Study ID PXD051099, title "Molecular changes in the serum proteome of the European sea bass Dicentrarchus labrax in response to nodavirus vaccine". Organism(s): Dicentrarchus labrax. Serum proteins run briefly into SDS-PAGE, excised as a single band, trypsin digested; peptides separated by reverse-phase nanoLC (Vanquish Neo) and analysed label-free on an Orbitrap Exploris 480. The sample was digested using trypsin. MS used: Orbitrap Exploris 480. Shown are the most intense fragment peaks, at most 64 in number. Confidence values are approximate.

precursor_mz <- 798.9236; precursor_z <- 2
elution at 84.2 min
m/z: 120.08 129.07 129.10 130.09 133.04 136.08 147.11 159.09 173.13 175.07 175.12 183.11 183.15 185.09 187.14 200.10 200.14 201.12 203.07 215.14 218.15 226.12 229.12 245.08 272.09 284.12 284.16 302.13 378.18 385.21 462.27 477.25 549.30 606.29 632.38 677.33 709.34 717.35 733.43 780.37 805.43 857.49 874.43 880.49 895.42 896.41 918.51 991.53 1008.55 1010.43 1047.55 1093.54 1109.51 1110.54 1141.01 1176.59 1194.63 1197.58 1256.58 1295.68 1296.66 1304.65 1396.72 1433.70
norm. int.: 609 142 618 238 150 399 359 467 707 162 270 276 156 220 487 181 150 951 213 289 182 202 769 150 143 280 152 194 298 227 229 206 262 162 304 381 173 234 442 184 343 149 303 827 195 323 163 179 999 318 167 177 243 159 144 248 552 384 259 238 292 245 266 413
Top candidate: SITTWQFTGISLSR
Posterior probability: 99%
Calculated monoisotopic mass: 1595.8308 Da; Matched intensity: 44%; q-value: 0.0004; Precursor neutral mass: 1595.833 Da; Termini: one end was not made by the enzyme
Labelled peaks: y9 = 1008.55, b2 = 201.12, y8 = 880.49, a2 = 173.13, immonium F = 120.08, y10 = 1194.63, internal IT-CO = 187.14, immonium W = 159.09, y7 = 733.43, y6 = 632.38, internal IT = 215.14, b2-H2O = 183.11, y1 = 175.12, y12 = 1396.72, y11 = 1295.68, b6 = 717.35, y4 = 462.27, b4-H2O = 385.21, y9-NH3 = 991.53, b3-H2O = 284.16